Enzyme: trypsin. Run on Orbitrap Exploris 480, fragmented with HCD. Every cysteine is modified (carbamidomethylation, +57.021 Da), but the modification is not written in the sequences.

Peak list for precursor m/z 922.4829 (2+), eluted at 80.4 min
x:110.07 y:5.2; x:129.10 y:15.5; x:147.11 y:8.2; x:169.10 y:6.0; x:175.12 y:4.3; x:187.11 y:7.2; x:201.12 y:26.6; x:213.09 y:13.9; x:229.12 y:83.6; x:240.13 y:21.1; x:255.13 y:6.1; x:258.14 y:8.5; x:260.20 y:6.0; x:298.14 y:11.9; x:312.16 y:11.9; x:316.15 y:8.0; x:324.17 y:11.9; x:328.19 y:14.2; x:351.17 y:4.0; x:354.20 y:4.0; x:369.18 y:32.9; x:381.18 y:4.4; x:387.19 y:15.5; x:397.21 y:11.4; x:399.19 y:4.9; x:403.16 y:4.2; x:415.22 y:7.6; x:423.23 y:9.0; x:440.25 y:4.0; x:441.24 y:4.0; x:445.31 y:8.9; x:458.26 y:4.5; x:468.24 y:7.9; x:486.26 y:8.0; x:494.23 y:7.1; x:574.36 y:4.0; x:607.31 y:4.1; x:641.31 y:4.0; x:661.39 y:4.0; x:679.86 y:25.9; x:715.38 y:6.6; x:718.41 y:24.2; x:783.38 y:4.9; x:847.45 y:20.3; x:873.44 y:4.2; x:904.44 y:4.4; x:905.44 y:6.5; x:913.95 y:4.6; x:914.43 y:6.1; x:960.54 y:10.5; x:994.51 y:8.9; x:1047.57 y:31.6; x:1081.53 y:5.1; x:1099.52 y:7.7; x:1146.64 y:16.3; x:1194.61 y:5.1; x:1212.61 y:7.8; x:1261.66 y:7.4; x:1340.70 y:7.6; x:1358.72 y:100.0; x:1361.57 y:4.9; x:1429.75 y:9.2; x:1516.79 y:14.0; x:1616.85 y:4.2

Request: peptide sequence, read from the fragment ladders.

The precursor sits at m/z 922.4829 with charge 2+, so the neutral mass is 1842.951 Da.

From a start of water plus a proton (19.018), the y ions read from the C-terminal end:
y1 147.11: +128.09 = K
y2 260.20: +113.09 = L/I
y4 445.31: +185.11 = perhaps G + K (order unknown)
y5 574.36: +129.05 = E
y6 661.39: +87.03 = S
y7 718.41: +57.02 = G
y8 847.45: +129.04 = E
y9 960.54: +113.09 = L/I
y10 1047.57: +87.03 = S
y11 1146.64: +99.07 = V
y12 1261.66: +115.02 = D
y13 1358.72: +97.06 = P
y14 1429.75: +71.03 = A
y15 1516.79: +87.04 = S
What remains between the final y ion and the whole peptide (MH+)? 327.17 = a gap that this step does not resolve

The b series is read from the N-terminus and starts from a proton (1.007):
b2 229.12: +228.11 = perhaps D + L/I, or E + V, or M + P (order unknown)
b3 328.19: +99.07 = V
b4 415.22: +87.03 = S
b5 486.26: +71.04 = A

So far the sequence reads <gap 228.11>VSAPDVSLEGSE<gap 185.11>LK, with masses in place of the unread parts. I and L are not distinguished.

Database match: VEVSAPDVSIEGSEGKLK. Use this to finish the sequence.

228.11 = VE (calculated 228.111)
185.11 = GK (calculated 185.116)
Total: 1842.957 Da calculated, 1842.951 Da from the precursor.

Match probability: 0.99
Matched peaks: {"129.10": "y1-H2O", "147.11": "y1", "169.10": "AP internal", "187.11": "VS internal", "201.12": "a2", "213.09": "PD internal", "229.12": "b2", "240.13": "VSA-H2O internal", "258.14": "VSA internal", "260.20": "y2", "298.14": "EVS-H2O internal", "312.16": "PDV internal", "316.15": "EVS internal", "328.19": "b3", "387.19": "EVSA internal", "399.19": "PDVS internal", "415.22": "b4", "445.31": "y4", "458.26": "a5", "468.24": "b5-H2O", "486.26": "b5", "574.36": "y5", "641.31": "PDVSIE internal", "661.39": "y6", "679.86": "y13++", "715.38": "y14++", "718.41": "y7", "847.45": "y8", "960.54": "y9", "1047.57": "y10", "1146.64": "y11", "1261.66": "y12", "1340.70": "y13-H2O", "1358.72": "y13", "1429.75": "y14", "1516.79": "y15"}